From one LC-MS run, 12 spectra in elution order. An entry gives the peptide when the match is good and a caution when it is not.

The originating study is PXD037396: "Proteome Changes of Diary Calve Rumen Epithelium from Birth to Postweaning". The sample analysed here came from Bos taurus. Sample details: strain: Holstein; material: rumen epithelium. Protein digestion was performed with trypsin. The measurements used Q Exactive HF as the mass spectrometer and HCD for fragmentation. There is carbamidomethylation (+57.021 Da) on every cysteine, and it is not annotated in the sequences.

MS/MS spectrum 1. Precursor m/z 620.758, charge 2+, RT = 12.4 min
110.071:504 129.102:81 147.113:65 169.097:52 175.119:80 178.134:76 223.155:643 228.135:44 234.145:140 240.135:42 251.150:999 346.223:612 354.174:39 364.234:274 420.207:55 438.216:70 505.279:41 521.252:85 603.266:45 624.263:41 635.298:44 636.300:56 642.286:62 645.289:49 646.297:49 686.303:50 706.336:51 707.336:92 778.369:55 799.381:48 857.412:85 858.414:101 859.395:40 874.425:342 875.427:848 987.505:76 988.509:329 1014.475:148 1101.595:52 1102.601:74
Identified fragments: 147.113 [y1]; 129.102 [y1-H2O]
Assignment: VNSGCMAMENK
Confidence in the match: 0.60
Alternatives: none found
Probable second peptide in the scan: HLIPAANTGESK, charge 2, m/z 619.33; its peaks: 234.145 [y2]; 251.150 [b2]; 364.234 [b3]; 420.207 [y4]; 635.298 [y6]; 706.336 [y7]; 874.425 [y9]; 987.505 [y10]

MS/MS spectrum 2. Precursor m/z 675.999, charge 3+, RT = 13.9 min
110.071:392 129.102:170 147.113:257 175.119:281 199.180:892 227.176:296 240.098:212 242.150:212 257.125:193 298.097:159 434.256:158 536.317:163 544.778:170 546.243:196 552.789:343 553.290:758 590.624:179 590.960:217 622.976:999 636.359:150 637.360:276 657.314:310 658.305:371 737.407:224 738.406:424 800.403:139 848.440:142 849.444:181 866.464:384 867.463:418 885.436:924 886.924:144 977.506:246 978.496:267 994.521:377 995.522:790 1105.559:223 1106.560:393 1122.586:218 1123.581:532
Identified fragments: none made
Assignment: no confident match

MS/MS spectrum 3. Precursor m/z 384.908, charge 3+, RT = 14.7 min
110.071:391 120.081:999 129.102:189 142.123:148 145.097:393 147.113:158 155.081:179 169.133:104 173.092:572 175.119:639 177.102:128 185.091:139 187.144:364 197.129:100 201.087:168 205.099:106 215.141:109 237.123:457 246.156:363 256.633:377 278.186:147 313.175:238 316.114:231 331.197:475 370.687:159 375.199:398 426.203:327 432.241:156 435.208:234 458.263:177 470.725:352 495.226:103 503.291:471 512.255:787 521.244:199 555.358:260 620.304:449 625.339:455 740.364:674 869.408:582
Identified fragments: 147.113 [y1]; 129.102 [y1-H2O]; 110.071 [imm(H)]
Assignment: KIALHLTQTK
Confidence in the match: 0.60
Alternatives: none found

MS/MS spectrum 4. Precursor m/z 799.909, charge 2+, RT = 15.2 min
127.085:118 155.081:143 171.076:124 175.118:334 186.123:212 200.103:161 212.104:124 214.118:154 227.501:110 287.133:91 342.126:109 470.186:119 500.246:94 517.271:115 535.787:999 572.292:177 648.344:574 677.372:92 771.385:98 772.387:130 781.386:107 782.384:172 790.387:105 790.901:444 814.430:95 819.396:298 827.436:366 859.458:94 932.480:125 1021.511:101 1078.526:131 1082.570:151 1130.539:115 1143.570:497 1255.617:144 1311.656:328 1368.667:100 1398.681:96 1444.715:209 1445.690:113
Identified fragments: 175.118 [y1]; 677.372 [y7]; 814.430 [y8]; 1130.539 [y11]; 790.901 [precursor-H2O²⁺]
Assignment: LQGAVCGVHGGPPPPR
Confidence in the match: 0.90
Alternatives: none found

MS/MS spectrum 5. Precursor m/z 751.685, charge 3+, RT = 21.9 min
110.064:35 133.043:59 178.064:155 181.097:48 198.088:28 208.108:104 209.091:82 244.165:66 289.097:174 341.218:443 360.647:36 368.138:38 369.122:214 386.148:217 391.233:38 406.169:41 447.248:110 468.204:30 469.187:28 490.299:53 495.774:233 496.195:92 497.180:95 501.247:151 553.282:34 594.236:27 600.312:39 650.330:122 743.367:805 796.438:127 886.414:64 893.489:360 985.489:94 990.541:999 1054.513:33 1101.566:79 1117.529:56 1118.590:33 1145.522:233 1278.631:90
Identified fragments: none made
Assignment: unknown
Some peaks fit a peptide that may have been co-isolated: QPCQPPPVVCPPK, charge 2, m/z 752.37; its peaks: 244.165 [y2]; 341.218 [y3]; 386.148 [b3]; 501.247 [y4]; 796.438 [y7]; 893.489 [y8]; 990.541 [y9]; 1278.631 [y11]

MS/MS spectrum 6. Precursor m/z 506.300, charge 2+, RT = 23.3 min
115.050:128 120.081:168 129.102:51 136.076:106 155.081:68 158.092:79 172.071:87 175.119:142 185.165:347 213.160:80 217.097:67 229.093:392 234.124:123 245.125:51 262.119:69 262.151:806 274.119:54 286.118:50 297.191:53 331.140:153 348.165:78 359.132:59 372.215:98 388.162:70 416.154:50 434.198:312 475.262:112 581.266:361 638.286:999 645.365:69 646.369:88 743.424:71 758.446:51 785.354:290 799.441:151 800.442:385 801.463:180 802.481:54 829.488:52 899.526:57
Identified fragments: 175.119 [y1]; 475.262 [y5]; 645.365 [y7]; 799.441 [y9]; 213.160 [b2]; 158.092 [y1-NH3]; 185.165 [a2]
Assignment: IVGPGLGSGVR
Confidence in the match: 0.90
Alternatives: none found
Probable second peptide in the scan: GGNFGFGDSR, charge 2, m/z 507.22; its peaks: 115.050 [b2]; 229.093 [b3]; 262.151 [y2]; 434.198 [y4]; 581.266 [y5]; 638.286 [y6]; 785.354 [y7]

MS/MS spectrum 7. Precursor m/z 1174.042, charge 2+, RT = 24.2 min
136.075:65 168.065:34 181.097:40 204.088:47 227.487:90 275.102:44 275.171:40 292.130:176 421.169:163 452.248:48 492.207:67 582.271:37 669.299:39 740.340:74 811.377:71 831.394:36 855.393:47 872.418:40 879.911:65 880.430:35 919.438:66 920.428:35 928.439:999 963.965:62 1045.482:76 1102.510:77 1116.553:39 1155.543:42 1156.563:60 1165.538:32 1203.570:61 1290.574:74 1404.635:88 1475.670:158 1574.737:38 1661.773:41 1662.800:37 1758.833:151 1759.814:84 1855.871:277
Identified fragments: 275.171 [y3]; 582.271 [y5]; 669.299 [y6]; 740.340 [y7]; 811.377 [y8]; 1045.482 [y10]; 1102.510 [y11]; 1203.570 [y12]; 1290.574 [y13]; 1404.635 [y14]; 1475.670 [y15]; 1574.737 [y16]; 1661.773 [y17]; 831.394 [y17²⁺]; 1758.833 [y18]; 879.911 [y18²⁺]; 1855.871 [y19]; 928.439 [y19²⁺]; 963.965 [y20²⁺]; 292.130 [b2]; 421.169 [b3]; 492.207 [b4]; 872.418 [b8]; 919.438 [y19-H2O²⁺]; 275.102 [b2-NH3]; 855.393 [b8-NH3]; 1165.538 [precursor-NH3²⁺]; 452.248 [int PPSVA]; 136.075 [imm(Y)]
Assignment: YQEAPPSVANSTGPHAASCFGAK
Confidence in the match: 0.99
Alternatives: none found

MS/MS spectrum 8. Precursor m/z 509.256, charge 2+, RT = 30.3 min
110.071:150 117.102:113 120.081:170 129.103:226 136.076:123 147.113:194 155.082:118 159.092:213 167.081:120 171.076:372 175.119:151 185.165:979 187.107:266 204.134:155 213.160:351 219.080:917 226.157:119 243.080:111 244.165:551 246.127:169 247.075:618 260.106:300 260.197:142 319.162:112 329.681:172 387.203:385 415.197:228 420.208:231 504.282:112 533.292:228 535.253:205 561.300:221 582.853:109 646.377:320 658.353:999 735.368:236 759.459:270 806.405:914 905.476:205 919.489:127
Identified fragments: 147.113 [y1]; 244.165 [y2]; 504.282 [y4]; 561.300 [y5]; 658.353 [y6]; 329.681 [y6²⁺]; 247.075 [b2]; 129.103 [y1-H2O]; 226.157 [y2-H2O]; 219.080 [a2]; 415.197 [int PGPY]; 136.076 [imm(Y)]
Assignment: DMLPGPYPK
Confidence in the match: 0.99
Alternatives: none found

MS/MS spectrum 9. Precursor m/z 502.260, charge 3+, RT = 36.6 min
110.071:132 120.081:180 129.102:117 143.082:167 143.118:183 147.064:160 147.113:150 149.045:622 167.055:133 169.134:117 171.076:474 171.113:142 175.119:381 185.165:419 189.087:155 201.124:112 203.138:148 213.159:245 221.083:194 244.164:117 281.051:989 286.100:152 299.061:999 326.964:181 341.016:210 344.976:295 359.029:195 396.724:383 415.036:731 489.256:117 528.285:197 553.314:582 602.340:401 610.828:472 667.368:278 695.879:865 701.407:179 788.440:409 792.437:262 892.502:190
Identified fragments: 147.113 [y1]; 129.102 [y1-H2O]
Assignment: QVQTLTCEVDALK
Confidence in the match: 0.60
Alternatives: none found

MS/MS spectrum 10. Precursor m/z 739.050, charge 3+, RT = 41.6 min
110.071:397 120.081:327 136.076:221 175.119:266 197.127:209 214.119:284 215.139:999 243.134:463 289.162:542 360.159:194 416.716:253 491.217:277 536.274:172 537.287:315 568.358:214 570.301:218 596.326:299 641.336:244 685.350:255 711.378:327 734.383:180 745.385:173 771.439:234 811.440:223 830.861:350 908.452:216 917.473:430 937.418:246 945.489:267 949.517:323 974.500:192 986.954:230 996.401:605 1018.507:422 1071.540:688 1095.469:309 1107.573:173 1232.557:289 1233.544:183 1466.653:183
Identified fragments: 175.119 [y1]; 917.473 [y8]; 1071.540 [y10]; 536.274 [y10²⁺]; 685.350 [b5]; 416.716 [b6²⁺]; 537.287 [b8²⁺]; 570.301 [y5-H2O]; 641.336 [b11-NH3²⁺]; 110.071 [imm(H)]; 120.081 [imm(F)]
Assignment: FFRPHFLQAPGDLTVQEGR
Confidence in the match: 0.90
Alternatives: none found

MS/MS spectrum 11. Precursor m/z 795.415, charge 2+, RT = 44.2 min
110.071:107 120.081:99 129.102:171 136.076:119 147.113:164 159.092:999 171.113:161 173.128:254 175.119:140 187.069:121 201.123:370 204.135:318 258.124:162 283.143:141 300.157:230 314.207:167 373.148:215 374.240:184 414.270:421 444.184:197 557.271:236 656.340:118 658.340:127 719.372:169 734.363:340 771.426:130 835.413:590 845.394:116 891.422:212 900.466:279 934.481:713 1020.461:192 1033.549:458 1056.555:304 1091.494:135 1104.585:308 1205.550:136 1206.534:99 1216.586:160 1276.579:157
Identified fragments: 147.113 [y1]; 204.135 [y2]; 374.240 [y4]; 734.363 [y8]; 835.413 [y9]; 934.481 [y10]; 1033.549 [y11]; 1104.585 [y12]; 171.113 [b2]; 300.157 [b3]; 557.271 [b5]; 656.340 [b6]; 1216.586 [b12]; 129.102 [y1-H2O]; 173.128 [int VT-CO]; 187.069 [int GE]; 201.123 [int VT]; 258.124 [int WA]; 373.148 [int GEW]; 444.184 [int GEWA]; 159.092 [imm(W)]
Assignment: LGEWAVVTGSTDGIGK
Confidence in the match: 0.99
Alternatives: none found

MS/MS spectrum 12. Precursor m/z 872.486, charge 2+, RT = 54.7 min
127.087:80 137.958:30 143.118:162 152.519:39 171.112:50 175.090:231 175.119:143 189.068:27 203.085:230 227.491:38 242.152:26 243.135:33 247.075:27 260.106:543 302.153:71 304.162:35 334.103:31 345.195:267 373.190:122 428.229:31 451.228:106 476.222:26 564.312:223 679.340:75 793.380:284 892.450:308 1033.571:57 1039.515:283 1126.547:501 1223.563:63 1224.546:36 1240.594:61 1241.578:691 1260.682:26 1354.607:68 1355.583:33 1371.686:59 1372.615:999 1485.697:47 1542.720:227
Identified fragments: 1033.571 [y9]; 1260.682 [y11]; 243.135 [b2]
Assignment: LEIQNIFQEAQALVK
Confidence in the match: 0.60
Alternatives: ARFPISITSPNRTGAR (0.05)